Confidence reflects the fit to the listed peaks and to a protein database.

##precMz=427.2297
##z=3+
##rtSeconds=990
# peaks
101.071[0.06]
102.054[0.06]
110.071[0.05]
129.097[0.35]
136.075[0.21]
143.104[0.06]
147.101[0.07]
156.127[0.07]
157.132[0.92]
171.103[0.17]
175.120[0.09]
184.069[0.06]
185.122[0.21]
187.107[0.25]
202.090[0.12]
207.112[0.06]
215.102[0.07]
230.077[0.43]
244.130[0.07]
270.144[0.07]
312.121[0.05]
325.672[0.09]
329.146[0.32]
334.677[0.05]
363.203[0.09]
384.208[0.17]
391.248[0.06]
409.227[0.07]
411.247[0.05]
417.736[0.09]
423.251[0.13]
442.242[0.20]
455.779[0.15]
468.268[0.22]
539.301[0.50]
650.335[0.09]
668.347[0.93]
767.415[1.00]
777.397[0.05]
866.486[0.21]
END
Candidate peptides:
1. ALNDVVEAGHVR, confident, 99%
Calculated mass: 1278.6680 Da
Mass error: -0.6 ppm
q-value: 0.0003
Protein: Putative aryl-alcohol dehydrogenase AAD16 (AAD16, Q02895)
Residues: 162-173
Peak annotations: y(1) 175.120 | y(3) 411.247 | y(4) 468.268 | y(5) 539.301 | y(6) 668.347 | y(6)^2 334.677 | y(7) 767.415 | y(7)^2 384.208 | y(8) 866.486 | y(6)-H2O 650.335 | y(6)-H2O^2 325.672 | a(2) 157.132 | DV-CO internal 187.107 | DV internal 215.102 | ND internal 230.077 | NDV internal 329.146 | E immonium 102.054 | H immonium 110.071

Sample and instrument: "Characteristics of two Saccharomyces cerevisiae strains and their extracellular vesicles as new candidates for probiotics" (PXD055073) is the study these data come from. The sample is from Saccharomyces cerevisiae. Dried EV pellets were lysed in SDS/TCEP, alkylated with MMTS, processed by SP3 and digested with trypsin. Peptides ran on an Evosep One with an 88-min C18 gradient and an Orbitrap Exploris 480, positive-mode DDA with HCD. Peptides were produced with trypsin as the protease.